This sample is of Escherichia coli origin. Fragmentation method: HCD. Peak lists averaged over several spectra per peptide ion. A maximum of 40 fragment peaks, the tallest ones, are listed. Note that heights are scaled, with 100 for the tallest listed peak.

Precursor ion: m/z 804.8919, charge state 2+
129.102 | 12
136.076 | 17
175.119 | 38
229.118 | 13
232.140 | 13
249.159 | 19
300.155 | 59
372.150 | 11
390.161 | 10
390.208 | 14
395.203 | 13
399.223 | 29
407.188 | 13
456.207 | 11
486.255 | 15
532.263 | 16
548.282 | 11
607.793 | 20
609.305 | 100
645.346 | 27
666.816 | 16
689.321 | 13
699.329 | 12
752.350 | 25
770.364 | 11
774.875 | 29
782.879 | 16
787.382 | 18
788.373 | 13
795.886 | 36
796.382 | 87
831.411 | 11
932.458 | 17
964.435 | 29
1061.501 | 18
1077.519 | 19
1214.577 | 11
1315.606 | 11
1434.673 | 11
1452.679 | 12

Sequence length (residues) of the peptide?
13 residues.

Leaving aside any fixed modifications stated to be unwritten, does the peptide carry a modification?
No, there is none to report.

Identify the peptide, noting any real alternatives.
- IYDRETGEIHYGR [firm]

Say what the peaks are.
y1 (175.119); y2 (232.140); y3 (395.203); y4 (532.263); y5 (645.346); y7 (831.411); y8 (932.458); y9 (1061.501); y10(2+) (609.305); y11(2+) (666.816); b4 (548.282); b8 (964.435); b9 (1077.519); b10 (1214.577); b10(2+) (607.793); b11(2+) (689.321); b12 (1434.673); y11-17 (1315.606); a2 (249.159); precursor-18(2+) (795.886); precursor-17(2+) (796.382); int(GEI) (300.155); Y immonium (136.076)